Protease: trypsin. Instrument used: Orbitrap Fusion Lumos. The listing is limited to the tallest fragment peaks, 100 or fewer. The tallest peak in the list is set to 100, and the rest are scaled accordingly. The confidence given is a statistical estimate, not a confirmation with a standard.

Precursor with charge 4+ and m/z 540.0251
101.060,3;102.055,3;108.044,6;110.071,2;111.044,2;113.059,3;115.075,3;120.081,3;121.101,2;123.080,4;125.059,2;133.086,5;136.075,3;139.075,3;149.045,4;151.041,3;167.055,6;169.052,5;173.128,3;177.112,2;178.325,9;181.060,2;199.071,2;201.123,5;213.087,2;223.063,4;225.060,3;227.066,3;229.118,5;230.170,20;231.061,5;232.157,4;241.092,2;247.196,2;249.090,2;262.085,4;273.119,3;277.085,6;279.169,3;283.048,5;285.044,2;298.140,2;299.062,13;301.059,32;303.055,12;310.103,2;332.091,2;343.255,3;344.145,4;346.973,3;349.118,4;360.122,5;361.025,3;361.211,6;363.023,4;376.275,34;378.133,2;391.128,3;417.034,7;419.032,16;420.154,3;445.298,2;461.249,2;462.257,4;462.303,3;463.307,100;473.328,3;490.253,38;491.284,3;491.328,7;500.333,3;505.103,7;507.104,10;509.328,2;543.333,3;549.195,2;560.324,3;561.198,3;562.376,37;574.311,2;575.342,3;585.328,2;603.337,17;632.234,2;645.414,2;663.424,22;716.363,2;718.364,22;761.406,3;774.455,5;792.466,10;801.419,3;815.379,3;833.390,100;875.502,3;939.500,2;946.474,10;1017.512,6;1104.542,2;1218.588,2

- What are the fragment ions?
  102.055  imm(E)
173.128  int TV-CO
201.123  int TV
229.118  int ID
230.170  whole tag
231.061  int DD
232.157  y2++
249.090  int M[Oxidation]E-CO
262.085  int NM[Oxidation]
273.119  int ASN
277.085  int M[Oxidation]E
344.145  int IDD
349.118  int SNM[Oxidation]
360.122  int M[Oxidation]ET-H2O
361.211  b1
376.275  y1
378.133  int M[Oxidation]ET
391.128  int NM[Oxidation]E
420.154  int ASNM[Oxidation]
445.298  y2-H2O
461.249  y6-H2O++
462.257  a2
463.307  y2
490.253  b2
562.376  y3
575.342  a3
585.328  b3-H2O
603.337  b3
645.414  y4-H2O
663.424  y4
718.364  b4
774.455  y5-H2O
792.466  y5
815.379  b5-H2O
833.390  b5
875.502  y6-CH4SO
939.500  y6
946.474  b6
1017.512  b7
1104.542  b8
1218.588  b9

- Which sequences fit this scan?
  [TMT6plex]-MEIDDLASNM[Oxidation]ETVSK[TMT6plex] [confident]

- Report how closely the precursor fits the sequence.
  With a calculated m/z of 540.0259, the error comes to -1.6 ppm.

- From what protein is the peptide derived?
  Myosin-4 (Myh4, Q5SX39), residues 1230 to 1244.

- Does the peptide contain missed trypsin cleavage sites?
  None present.

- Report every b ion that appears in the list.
  b1, b2, b3, b4, b5, b6, b7, b8 and b9.